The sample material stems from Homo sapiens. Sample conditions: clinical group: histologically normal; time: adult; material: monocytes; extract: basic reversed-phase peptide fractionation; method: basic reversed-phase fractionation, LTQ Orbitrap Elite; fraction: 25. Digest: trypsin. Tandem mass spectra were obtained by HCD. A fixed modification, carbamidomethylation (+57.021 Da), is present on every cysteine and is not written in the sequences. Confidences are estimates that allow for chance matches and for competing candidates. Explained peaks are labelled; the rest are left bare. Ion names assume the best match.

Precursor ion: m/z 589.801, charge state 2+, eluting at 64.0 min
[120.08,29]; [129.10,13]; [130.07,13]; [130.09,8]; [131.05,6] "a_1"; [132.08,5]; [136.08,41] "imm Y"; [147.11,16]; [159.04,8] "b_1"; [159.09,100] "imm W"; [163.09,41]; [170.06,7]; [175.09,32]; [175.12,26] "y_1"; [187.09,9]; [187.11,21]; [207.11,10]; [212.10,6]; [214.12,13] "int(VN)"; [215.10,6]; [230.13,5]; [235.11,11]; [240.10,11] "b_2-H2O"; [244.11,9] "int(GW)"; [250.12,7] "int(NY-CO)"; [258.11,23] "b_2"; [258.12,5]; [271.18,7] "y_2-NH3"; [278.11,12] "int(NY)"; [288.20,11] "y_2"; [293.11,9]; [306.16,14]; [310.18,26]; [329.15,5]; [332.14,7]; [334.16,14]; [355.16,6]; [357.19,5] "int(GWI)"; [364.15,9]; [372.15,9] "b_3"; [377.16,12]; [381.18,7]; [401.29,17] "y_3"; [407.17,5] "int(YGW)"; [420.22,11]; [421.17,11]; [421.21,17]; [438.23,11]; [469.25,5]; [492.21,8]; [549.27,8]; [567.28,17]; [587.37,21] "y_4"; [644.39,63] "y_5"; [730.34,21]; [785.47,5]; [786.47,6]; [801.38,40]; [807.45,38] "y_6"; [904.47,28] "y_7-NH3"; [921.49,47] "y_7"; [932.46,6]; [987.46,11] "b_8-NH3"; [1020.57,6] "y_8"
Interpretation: [Carbamyl]-DVNYGWIIR
How sure: confident, 99%
Mods: carbamylation on the N-terminus | Explained intensity: 51% | Backbone bonds with an ion: 8 of 8 | From protein: Cytochrome b (MT-CYB, P00156) | Location: 72-80 | Protein's organism: Homo sapiens | Measured neutral mass: 1177.587 Da